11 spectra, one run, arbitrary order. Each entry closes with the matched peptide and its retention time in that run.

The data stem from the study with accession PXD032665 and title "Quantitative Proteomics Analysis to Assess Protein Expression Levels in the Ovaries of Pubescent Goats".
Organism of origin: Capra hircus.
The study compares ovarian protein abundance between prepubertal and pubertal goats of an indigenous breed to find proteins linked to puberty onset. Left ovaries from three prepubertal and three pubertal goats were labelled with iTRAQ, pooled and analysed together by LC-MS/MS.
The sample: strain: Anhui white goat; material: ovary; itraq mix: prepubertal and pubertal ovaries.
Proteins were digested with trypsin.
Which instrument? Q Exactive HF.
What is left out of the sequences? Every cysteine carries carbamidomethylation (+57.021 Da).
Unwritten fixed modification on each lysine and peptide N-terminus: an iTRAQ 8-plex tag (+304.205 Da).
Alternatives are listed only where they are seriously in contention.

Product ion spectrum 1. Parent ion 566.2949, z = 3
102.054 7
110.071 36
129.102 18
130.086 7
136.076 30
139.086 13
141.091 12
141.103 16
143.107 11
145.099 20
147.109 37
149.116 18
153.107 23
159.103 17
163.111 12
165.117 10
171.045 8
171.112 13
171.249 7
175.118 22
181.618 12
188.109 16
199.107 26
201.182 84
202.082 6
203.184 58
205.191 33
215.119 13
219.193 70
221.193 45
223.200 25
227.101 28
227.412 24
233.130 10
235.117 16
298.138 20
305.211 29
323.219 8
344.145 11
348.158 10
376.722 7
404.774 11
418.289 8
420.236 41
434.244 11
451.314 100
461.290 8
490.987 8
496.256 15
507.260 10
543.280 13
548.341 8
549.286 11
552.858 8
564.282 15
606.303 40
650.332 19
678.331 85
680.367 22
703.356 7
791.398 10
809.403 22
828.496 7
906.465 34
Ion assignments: 175.118 -> y_1 +R, 496.256 -> y_4 +ASY, 680.367 -> y_6 +AI, 809.403 -> y_7 +E, 906.465 -> y_8 +P, 420.236 -> b_1 +D, 507.260 -> b_2 +S, 564.282 -> b_3 +G, 678.331 -> b_4 +N, 791.398 -> y_7-H2O, 650.332 -> a_4, 298.138 -> int PEA, 102.054 -> immonium E, 136.076 -> immonium Y, 305.211 -> intact tag
Candidates, best first:
* DSGNIPEAIASYR: 99%
Eluted at 40.0 min

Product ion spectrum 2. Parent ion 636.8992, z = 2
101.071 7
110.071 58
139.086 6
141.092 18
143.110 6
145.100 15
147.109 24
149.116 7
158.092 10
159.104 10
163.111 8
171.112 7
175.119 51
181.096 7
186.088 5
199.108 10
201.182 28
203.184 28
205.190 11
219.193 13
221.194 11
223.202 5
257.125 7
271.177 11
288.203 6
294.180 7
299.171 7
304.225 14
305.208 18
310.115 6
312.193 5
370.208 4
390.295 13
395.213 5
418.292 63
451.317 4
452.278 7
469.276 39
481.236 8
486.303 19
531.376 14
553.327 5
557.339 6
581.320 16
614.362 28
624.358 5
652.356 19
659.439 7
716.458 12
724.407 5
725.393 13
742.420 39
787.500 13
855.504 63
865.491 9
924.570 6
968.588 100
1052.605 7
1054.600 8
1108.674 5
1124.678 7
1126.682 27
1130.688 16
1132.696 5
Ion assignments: 175.119 -> y_1 +R, 288.203 -> y_2 +I, 486.303 -> y_4 +PT, 557.339 -> y_5 +A, 614.362 -> y_6 +G, 742.420 -> y_7 +Q, 855.504 -> y_8 +I, 418.292 -> b_1 +L, 531.376 -> b_2 +I, 659.439 -> b_3 +Q, 716.458 -> b_4 +G, 787.500 -> b_5 +A, 158.092 -> y_1-NH3, 271.177 -> y_2-NH3, 469.276 -> y_4-NH3, 299.171 -> y_6-NH3^2, 724.407 -> y_7-H2O, 725.393 -> y_7-NH3, 171.112 -> int PT-CO, 181.096 -> int PT-H2O, 186.088 -> int QG, 199.108 -> int PT, 257.125 -> int QGA, 294.180 -> int PTI-H2O, 312.193 -> int PTI, 370.208 -> int IQGA, 101.071 -> immonium Q
Candidates, best first:
* LIQGAPTIR: 99%
Eluted at 39.3 min

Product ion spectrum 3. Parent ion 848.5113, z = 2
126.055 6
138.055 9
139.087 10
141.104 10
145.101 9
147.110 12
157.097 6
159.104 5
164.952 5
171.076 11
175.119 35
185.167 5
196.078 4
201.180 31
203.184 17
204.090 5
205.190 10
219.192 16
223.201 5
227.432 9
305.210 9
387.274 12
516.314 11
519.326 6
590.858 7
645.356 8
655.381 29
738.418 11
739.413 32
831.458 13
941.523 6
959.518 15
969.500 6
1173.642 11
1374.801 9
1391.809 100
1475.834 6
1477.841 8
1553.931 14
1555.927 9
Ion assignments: 175.119 -> y_1 +R, 387.274 -> y_3 +IV, 516.314 -> y_4 +E, 645.356 -> y_5 +E, 831.458 -> y_7 +SV, 959.518 -> y_8 +Q, 590.858 -> b_5^2, 655.381 -> b_6^2 +E, 305.210 -> intact tag
Candidates, best first:
* KQSVEEIVR: 99%
Eluted at 33.3 min

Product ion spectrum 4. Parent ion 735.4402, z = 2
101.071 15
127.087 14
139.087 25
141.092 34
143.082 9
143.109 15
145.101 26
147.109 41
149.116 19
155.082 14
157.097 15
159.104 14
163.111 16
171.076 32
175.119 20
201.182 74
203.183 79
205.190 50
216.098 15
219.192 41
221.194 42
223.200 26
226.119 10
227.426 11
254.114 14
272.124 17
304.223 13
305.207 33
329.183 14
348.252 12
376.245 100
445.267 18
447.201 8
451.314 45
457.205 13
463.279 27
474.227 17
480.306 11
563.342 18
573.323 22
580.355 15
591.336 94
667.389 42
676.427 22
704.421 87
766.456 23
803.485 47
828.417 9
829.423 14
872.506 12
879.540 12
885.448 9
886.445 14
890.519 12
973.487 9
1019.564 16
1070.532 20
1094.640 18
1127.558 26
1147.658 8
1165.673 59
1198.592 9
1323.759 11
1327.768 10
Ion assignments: 451.314 -> y_1 +K, 580.355 -> y_2 +E, 667.389 -> y_3 +S, 766.456 -> y_4 +V, 879.540 -> y_5 +L, 376.245 -> b_1 +A, 463.279 -> b_2 +S, 591.336 -> b_3 +Q, 704.421 -> b_4 +L, 803.485 -> b_5 +V, 890.519 -> b_6 +S, 1019.564 -> b_7 +E, 445.267 -> b_2-H2O, 573.323 -> b_3-H2O, 872.506 -> b_6-H2O, 348.252 -> a_1, 563.342 -> a_3, 676.427 -> a_4, 101.071 -> immonium Q
Candidates, best first:
* ASQLVSEK: 99%
Eluted at 31.4 min

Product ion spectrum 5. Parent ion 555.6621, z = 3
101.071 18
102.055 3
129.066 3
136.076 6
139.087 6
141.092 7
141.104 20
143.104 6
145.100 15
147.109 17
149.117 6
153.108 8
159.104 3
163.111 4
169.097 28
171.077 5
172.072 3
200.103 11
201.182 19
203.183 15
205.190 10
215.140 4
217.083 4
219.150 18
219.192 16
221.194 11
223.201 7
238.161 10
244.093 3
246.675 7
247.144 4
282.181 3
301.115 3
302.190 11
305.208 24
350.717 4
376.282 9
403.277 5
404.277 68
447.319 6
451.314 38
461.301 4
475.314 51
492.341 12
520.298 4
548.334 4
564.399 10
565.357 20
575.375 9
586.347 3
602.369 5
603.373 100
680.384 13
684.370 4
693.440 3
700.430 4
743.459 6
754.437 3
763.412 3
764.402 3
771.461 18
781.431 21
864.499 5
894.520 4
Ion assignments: 451.314 -> y_1 +K, 565.357 -> y_2 +N, 680.384 -> y_3 +D, 781.431 -> y_4 +T, 894.520 -> y_5 +I, 404.277 -> b_1 +V, 475.314 -> b_2 +A, 603.373 -> b_3 +Q, 700.430 -> b_4 +P, 771.461 -> b_5 +A, 548.334 -> y_2-NH3, 764.402 -> y_4-NH3, 586.347 -> b_3-NH3, 754.437 -> b_5-NH3, 376.282 -> a_1, 447.319 -> a_2, 575.375 -> a_3, 169.097 -> int PA, 200.103 -> int AQ, 282.181 -> int PAI, 101.071 -> immonium Q, 305.208 -> intact tag
Candidates, best first:
* VAQPAITDNK: 99%
Eluted at 30.6 min

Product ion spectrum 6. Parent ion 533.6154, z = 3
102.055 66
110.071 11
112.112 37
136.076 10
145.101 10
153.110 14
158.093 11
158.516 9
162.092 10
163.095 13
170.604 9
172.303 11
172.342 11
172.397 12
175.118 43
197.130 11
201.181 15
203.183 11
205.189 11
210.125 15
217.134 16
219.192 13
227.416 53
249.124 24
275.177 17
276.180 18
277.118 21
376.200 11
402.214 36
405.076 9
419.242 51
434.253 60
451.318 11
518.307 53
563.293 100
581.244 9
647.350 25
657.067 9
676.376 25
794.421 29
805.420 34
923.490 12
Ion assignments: 175.118 -> y_1 +R, 419.242 -> y_3 +PF, 210.125 -> y_3^2, 518.307 -> y_4 +V, 647.350 -> y_5 +E, 794.421 -> y_6 +F, 434.253 -> b_1 +E, 563.293 -> b_2 +E, 676.376 -> b_3 +L, 805.420 -> b_4 +E, 158.093 -> y_1-NH3, 402.214 -> y_3-NH3, 197.130 -> int VP, 249.124 -> int EF-CO, 277.118 -> int EF, 102.055 -> immonium E
Candidates, best first:
* EELEFEVPFR: 99%
Eluted at 51.3 min

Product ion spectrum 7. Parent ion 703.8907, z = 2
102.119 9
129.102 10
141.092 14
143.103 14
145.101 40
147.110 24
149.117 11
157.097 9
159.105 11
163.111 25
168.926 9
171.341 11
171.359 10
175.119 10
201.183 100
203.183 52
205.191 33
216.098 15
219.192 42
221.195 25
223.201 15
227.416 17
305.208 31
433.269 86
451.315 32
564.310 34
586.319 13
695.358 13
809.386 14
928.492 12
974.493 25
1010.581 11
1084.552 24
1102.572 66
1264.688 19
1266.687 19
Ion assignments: 451.315 -> y_1 +K, 974.493 -> y_6, 433.269 -> b_1 +Q, 564.310 -> b_2 +M, 695.358 -> b_3 +M, 809.386 -> b_5 +GG, 305.208 -> intact tag
Candidates, best first:
* QMMGGFK: 95%
Eluted at 34.7 min

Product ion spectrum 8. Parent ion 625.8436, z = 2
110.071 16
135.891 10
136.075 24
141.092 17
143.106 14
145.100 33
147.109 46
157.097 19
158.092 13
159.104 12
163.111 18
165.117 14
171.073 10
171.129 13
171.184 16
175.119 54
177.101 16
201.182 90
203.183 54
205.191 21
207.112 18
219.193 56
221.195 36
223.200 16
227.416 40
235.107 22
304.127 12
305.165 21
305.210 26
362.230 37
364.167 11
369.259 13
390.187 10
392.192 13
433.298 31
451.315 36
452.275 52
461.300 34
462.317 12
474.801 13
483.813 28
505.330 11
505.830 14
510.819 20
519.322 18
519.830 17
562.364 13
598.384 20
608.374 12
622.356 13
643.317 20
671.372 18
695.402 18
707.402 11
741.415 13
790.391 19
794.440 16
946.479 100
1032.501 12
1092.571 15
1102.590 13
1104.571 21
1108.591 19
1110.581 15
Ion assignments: 175.119 -> y_1 +R, 643.317 -> y_5, 790.391 -> y_6 +F, 362.230 -> b_1 +G, 461.300 -> b_2 +V, 608.374 -> b_3 +F, 695.402 -> b_4 +S, 158.092 -> y_1-NH3, 305.165 -> y_2-NH3, 392.192 -> y_3-NH3, 305.210 -> intact tag
Candidates, best first:
* GVFSFSFR: 95%
Eluted at 50.4 min

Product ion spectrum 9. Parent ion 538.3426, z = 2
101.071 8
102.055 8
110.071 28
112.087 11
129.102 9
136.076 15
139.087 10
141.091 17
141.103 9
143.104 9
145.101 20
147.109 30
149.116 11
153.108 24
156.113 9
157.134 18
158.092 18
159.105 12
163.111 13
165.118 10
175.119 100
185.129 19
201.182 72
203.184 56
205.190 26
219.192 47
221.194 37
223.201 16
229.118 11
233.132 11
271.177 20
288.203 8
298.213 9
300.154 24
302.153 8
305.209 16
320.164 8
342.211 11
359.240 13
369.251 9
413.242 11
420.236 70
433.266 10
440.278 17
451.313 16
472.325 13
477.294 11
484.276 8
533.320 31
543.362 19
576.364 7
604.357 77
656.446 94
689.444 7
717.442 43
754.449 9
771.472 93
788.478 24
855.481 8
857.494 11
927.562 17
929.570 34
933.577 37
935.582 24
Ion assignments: 175.119 -> y_1 +R, 288.203 -> y_2 +I, 359.240 -> y_3 +A, 472.325 -> y_4 +L, 543.362 -> y_5 +A, 656.446 -> y_6 +L, 420.236 -> b_1 +D, 533.320 -> b_2 +L, 604.357 -> b_3 +A, 717.442 -> b_4 +L, 788.478 -> b_5 +A, 158.092 -> y_1-NH3, 271.177 -> y_2-NH3, 342.211 -> y_3-NH3, 576.364 -> a_3, 298.213 -> int LAL, 369.251 -> int LALA, 112.087 -> immonium R-NH3
Candidates, best first:
* DLALAIR: 99%
Eluted at 41.2 min

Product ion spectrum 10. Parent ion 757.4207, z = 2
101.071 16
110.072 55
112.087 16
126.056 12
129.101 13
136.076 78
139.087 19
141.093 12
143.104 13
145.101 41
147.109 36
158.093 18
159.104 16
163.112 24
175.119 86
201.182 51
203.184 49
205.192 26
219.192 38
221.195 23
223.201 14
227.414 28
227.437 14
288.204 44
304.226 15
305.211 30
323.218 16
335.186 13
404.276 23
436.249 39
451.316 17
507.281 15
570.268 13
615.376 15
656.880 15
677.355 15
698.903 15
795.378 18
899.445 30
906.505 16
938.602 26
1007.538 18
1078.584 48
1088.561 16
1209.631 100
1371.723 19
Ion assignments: 175.119 -> y_1 +R, 288.204 -> y_2 +L, 615.376 -> y_5 +VVE, 906.505 -> y_7 +YQ, 1007.538 -> y_8 +T, 1078.584 -> y_9 +A, 436.249 -> b_1 +M, 507.281 -> b_2 +A, 899.445 -> b_5 +TYQ, 158.093 -> y_1-NH3, 1209.631 -> b_8-NH3, 101.071 -> immonium Q, 112.087 -> immonium R-NH3, 136.076 -> immonium Y, 305.211 -> intact tag
Candidates, best first:
* MATYQVVELR: 99%
Eluted at 42.9 min

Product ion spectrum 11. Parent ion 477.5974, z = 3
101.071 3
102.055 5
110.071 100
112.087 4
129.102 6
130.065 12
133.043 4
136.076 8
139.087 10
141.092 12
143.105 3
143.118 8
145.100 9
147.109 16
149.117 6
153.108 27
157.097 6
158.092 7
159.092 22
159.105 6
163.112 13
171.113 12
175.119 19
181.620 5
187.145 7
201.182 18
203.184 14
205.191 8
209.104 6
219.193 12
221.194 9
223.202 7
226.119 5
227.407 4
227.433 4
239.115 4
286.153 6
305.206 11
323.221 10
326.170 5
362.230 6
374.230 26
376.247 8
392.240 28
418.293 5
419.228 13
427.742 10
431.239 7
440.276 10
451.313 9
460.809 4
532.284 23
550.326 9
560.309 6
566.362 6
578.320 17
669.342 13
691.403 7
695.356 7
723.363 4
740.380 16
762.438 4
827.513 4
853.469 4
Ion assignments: 175.119 -> y_1 +R, 431.239 -> y_3 +QQ, 532.284 -> y_4 +T, 669.342 -> y_5 +H, 740.380 -> y_6 +A, 853.469 -> y_7 +I, 392.240 -> b_1 +S, 578.320 -> b_2 +W, 691.403 -> b_3 +I, 762.438 -> b_4 +A, 158.092 -> y_1-NH3, 286.153 -> y_2-NH3, 326.170 -> y_5-H2O^2, 723.363 -> y_6-NH3, 560.309 -> b_2-H2O, 550.326 -> a_2, 209.104 -> int AH, 239.115 -> int HT, 101.071 -> immonium Q, 110.071 -> immonium H, 112.087 -> immonium R-NH3, 159.092 -> immonium W
Candidates, best first:
* SWIAHTQQR: 99%
Eluted at 26.8 min